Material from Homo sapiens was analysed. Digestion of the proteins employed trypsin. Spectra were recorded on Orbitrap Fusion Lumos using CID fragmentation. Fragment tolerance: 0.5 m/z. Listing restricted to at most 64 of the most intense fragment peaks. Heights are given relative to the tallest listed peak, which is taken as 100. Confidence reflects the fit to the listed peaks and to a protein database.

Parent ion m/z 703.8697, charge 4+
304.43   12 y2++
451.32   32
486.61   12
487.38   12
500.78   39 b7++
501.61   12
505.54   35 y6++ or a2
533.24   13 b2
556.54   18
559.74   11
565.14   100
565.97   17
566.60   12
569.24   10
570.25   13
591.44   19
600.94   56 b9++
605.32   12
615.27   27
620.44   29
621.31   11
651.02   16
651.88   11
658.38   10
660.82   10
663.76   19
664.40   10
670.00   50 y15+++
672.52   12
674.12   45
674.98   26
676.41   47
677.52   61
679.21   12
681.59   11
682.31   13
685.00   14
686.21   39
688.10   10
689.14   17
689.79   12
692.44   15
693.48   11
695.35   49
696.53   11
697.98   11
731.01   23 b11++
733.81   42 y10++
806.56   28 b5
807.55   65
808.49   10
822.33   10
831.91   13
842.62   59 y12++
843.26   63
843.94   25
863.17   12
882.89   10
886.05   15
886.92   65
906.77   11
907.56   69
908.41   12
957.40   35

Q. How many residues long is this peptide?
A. 20 residues.

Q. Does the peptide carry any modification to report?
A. Yes (a TMTpro tag on the N-terminus and a TMTpro tag on K19).

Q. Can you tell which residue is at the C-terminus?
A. Residue: arginine (R).

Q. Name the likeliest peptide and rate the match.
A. (tmtpro)-VEGTDGHEAFLLTEGSEEK(tmtpro)R
Est. probability: 99%
Other candidates: nothing close

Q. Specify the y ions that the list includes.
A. y2, y10, y12 and y15.

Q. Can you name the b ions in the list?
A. b2, b5, b7, b9 and b11.

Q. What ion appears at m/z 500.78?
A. That peak, m/z 500.78, is b7++: the first 7 residues (VEGTDGH), charge 2+.